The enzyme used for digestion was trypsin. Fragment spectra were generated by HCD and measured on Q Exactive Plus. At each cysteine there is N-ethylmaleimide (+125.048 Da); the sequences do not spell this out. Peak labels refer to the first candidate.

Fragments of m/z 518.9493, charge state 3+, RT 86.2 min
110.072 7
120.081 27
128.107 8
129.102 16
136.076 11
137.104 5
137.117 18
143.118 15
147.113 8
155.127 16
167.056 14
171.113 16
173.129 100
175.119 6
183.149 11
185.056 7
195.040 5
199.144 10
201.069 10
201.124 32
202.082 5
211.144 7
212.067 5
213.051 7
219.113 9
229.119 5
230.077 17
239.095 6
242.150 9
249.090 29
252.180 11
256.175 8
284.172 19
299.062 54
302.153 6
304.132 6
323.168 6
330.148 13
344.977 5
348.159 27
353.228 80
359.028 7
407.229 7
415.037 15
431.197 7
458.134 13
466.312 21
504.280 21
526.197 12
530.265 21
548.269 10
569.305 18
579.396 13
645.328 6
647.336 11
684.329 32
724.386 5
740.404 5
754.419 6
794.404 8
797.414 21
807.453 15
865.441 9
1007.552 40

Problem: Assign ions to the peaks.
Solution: 147.113 y1 +K, 284.172 y2 +H, 569.305 y5 +GID, 684.329 y6 +D, 797.414 y7 +I, 1007.552 y9 +PI, 504.280 y9²⁺, 201.124 b2 +TV, 348.159 b3 +M(+15.99), 645.328 b6 +TVP, 129.102 y1-H2O, 330.148 b3-H2O, 431.197 b4-H2O, 530.265 b5-H2O, 740.404 b7-H2O, 173.129 a2, 110.072 Imm-H

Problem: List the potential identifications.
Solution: TVM(+15.99)TVPIIDGIDHK
How sure: 90%